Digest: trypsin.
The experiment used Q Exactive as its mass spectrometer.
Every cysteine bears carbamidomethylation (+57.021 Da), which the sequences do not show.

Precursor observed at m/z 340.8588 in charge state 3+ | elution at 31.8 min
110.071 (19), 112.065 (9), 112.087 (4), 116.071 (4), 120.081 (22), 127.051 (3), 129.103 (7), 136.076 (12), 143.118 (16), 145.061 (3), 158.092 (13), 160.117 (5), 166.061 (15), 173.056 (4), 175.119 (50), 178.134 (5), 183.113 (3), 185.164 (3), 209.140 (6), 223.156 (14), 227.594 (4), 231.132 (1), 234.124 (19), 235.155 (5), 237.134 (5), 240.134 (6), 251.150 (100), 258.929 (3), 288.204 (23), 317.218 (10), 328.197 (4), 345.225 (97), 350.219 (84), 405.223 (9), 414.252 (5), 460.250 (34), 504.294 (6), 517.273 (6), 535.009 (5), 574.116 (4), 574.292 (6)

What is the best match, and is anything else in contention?
1. LHVPGGN(+0.98)GIR (99%)

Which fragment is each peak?
  251.15 b(2)+
  345.23 y(3)+
  350.22 b(3)+
  175.12 y(1)+
  460.25 y(4)+
  288.20 y(2)+
  110.07 imm(H)
  223.16 a(2)+
  158.09 y(1)-NH3+
  517.27 y(5)+
  504.29 b(5)+
  574.29 y(6)+
  209.14 HV-CO internal
  237.13 HV internal
  112.09 imm(R-NH3)
  328.20 y(3)-NH3+
  173.06 GN(+0.98) internal
  145.06 GN(+0.98)-CO internal

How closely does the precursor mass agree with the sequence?
Error in ppm: +3.3 (calculated m/z 340.8577).

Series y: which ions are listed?
y1, y2, y3, y4, y5 and y6.

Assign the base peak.
That's b(2)+ at m/z 251.150, in other words the first 2 residues (LH), charge 1+.

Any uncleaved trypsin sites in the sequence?
No.